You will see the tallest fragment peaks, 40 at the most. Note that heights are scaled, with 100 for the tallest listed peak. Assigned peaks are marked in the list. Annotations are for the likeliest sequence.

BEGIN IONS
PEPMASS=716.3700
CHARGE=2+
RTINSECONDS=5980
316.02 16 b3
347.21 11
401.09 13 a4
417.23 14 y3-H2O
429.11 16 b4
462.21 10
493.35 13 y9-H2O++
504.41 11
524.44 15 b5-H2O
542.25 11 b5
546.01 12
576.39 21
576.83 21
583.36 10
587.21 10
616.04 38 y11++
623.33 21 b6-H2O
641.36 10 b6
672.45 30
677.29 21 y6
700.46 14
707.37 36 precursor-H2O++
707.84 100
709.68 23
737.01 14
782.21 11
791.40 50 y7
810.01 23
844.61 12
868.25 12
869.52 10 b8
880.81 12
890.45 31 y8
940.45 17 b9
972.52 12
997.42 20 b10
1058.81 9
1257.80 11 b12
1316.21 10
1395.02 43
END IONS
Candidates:
1. SIDILVNNAGMER | 99%
Formula: C59H102N18O21S; Monoisotopic mass: 1430.7188 Da; Mass error: +4.7 ppm; Explained intensity: 46%; Cleavages seen: 10 of 12; Source protein: 2-[hydroxy(Phenyl)methyl]-succinyl-CoA DH, subunit D (bhsD, A0A975BW47); Location: 82-94; Taxon: Desulfonema magnum; Peptide ends: one end was not made by the enzyme; Order not shown by the fragments: S1-I2, M11-E12

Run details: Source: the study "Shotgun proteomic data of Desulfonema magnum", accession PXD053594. Sample: Desulfonema magnum str. Montpellier. Recorded for this sample: material: cells; medium: p-cresol; extract: whole-cell lysate, in-solution tryptic digest (shotgun). Proteins were digested with trypsin. Instrument | Bruker Daltonics amaZon series. Fragment m/z values are accurate only to about 0.5.